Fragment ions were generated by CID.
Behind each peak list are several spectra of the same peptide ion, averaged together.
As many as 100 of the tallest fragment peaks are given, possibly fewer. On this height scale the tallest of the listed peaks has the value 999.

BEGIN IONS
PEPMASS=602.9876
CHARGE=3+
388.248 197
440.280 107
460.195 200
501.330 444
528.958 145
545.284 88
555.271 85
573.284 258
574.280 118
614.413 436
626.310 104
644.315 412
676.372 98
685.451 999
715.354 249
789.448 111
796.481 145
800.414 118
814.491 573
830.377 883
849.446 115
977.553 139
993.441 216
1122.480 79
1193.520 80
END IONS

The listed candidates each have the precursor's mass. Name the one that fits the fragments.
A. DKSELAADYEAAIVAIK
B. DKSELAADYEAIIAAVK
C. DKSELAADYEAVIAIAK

Best fit: B

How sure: 0.99
Matched peaks:
- 388.25: y4
- 501.33: y5
- 614.41: y6
- 685.45: y7
- 814.49: y8
- 977.55: y9
- 460.20: b4
- 573.28: b5
- 644.32: b6
- 715.35: b7
- 830.38: b8
- 993.44: b9
- 1122.48: b10
- 1193.52: b11
- 796.48: y8-H2O
- 555.27: b5-H2O
- 626.31: b6-H2O
- 545.28: a5
- 574.28: b5 isotope